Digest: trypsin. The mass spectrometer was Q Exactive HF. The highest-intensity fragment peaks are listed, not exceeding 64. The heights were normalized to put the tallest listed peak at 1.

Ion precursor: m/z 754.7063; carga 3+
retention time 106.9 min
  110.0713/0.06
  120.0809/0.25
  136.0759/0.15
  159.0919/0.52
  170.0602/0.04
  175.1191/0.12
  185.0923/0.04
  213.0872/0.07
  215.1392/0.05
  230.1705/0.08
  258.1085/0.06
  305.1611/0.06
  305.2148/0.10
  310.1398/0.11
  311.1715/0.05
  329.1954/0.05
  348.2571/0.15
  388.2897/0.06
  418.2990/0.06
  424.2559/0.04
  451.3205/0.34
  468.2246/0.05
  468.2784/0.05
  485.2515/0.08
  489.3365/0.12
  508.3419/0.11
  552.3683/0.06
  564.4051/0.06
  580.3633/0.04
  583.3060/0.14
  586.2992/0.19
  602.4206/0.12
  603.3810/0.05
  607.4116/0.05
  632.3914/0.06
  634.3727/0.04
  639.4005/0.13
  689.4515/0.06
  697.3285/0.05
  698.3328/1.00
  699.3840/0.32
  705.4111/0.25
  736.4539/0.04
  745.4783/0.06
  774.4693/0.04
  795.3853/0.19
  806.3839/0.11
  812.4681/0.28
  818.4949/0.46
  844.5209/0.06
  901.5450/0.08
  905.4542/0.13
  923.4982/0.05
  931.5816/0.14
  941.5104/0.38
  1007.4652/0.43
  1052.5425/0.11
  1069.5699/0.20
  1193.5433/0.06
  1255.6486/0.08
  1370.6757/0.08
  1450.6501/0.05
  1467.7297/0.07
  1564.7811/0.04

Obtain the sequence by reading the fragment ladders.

For precursor m/z 754.7063 and charge 3+: neutral mass 2261.097 Da.

y ladder (C-terminus first), start = water + proton (19.018):
y1 175.1191: +156.1013 = R
y3 485.2515: +310.1324 = a gap consistent with F + Y
y4 586.2992: +101.0477 = T
y5 699.3840: +113.0848 = L/I
y6 812.4681: +113.0841 = L/I
y7 941.5104: +129.0423 = E
y8 1069.5699: +128.0595 = Q
y9 1255.6486: +186.0787 = W
y10 1370.6757: +115.0271 = D
y11 1467.7297: +97.0540 = P
y12 1564.7811: +97.0514 = P
Mass difference, last y ion to MH+: 697.32 = an unassigned stretch

b ions, from the N-terminus, starting at a proton (1.007):
b1 468.2784: +467.2711 = Y with the terminal +304.21
b2 583.3060: +115.0276 = D
b3 698.3328: +115.0268 = D
b4 795.3853: +97.0525 = P
b6 1007.4652: +212.0799 = a gap consistent with D + P
b7 1193.5433: +186.0781 = W
b9 1450.6501: +257.1068 = a gap consistent with A + W, or E + Q

That gives [TMTpro]-YDDPPDWQELLT<gap 310.1324>R; these steps do not settle the rest. L = Leu or Ile.

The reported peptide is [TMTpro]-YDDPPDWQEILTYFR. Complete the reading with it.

YF accounts for the 310.1324 gap (calc. 310.132).
Whole peptide: calculated 2261.097 Da, measured 2261.097.

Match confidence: 0.99
Peaks accounted for: b3 at 698.3328, imm(W) at 159.0919, b6 at 1007.4652, y7 at 941.5104, y5 at 699.3840, y6 at 812.4681, imm(F) at 120.0809, y8 at 1069.5699, b4 at 795.3853, y4 at 586.2992, imm(Y) at 136.0759, b2 at 583.3060, y1 at 175.1191, DPP internal at 310.1398, y8-NH3 at 1052.5425, intact tag at 305.2148, y9 at 1255.6486, y10 at 1370.6757, y3 at 485.2515, DP internal at 213.0872, y11 at 1467.7297, QE internal at 258.1085, y2-NH3 at 305.1611, b7 at 1193.5433, y3-NH3 at 468.2246, b1 at 468.2784, b9 at 1450.6501, LT internal at 215.1392, y7-H2O at 923.4982, DP-CO internal at 185.0923, y12 at 1564.7811
Further peaks fit a co-eluting peptide: [TMTpro]-TDLALILSAGDN, 2+, precursor 753.92. Ions: b3 at 634.3727, b4 at 705.4111, b5 at 818.4949, b6 at 931.5816